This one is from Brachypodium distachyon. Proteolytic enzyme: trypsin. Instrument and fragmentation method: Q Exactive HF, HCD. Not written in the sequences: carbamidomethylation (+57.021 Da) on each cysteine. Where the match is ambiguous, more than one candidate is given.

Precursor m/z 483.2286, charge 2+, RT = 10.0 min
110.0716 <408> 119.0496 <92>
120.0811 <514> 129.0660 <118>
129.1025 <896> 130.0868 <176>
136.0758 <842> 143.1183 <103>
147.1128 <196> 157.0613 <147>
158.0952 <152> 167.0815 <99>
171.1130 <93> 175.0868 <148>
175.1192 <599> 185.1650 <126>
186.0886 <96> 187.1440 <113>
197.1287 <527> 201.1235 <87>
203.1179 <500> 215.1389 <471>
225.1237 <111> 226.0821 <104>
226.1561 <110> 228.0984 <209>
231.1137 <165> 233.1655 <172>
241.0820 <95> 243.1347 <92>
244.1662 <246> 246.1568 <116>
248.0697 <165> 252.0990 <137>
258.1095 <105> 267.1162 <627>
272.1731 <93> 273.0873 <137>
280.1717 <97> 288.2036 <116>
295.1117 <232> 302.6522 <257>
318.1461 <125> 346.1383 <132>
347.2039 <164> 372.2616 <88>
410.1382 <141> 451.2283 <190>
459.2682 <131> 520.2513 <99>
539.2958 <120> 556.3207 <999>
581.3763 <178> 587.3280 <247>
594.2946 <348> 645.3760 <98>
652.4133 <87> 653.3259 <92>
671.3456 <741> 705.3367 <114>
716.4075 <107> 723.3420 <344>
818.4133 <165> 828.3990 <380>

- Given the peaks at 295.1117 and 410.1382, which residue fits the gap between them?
  The gap is 115.0265, which matches serine (S) with formylation, residue mass 115.0269.

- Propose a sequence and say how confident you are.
  1. M[Oxidation]FS[Formyl]PGNLR [0.90]

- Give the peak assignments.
  120.0811: immonium F
158.0952: y1-NH3
175.1192: y1
231.1137: b2-CH4SO
267.1162: a2
288.2036: y2
295.1117: b2
346.1383: b3-CH4SO
410.1382: b3
451.2283: parent-CH4SO++
459.2682: y4
539.2958: y5-NH3
556.3207: y5
671.3456: y6
818.4133: y7

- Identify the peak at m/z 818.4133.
  What appears at m/z 818.4133 is y7, namely the last 7 residues (FSPGNLR), charge 1+.

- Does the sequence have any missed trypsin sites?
  None.

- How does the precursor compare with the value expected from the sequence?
  Expected m/z 483.2291; deviation -1.0 ppm.

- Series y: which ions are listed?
  y1, y2, y4, y5, y6 and y7.